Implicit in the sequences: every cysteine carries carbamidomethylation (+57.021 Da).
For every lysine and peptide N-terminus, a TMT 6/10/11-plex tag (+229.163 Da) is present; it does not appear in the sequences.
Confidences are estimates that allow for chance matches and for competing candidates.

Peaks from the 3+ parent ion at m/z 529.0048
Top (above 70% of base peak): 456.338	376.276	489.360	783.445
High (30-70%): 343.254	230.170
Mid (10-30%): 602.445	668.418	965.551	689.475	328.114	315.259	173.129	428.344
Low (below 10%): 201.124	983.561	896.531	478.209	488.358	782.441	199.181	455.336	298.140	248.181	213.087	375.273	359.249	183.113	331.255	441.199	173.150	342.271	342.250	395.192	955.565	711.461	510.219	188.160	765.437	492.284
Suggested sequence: LIPDDLSLLK (0.99)
Elemental formula: C68[13C]8H131N13[15N]2O20 | Share of listed intensity explained: 92% | Bond coverage: 8 of 9 | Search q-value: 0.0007 | From protein: NFATC2-interacting protein (NFATC2IP, Q8NCF5) | Location: 136-145 | Observed mass: 1583.993 Da | Order not fixed by the main ion series: P3-D4
Annotated peaks:
173.129  internal LS-CO
183.113  internal LS-H2O
201.124  internal LS
213.087  internal PD
230.170  whole tag
315.259  a1
328.114  internal PDD
343.254  b1
359.249  y1-NH3
376.276  y1
428.344  a2
441.199  internal IPDD
456.338  b2
489.360  y2
602.445  y3
668.418  b4
689.475  y4
765.437  b5-H2O
783.445  b5
896.531  b6
955.565  a7
965.551  b7-H2O
983.561  b7

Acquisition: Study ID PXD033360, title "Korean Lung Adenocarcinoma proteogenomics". The sample was sourced from Homo sapiens. Proteolysis: trypsin. The measurements used Q Exactive as the mass spectrometer and HCD for fragmentation.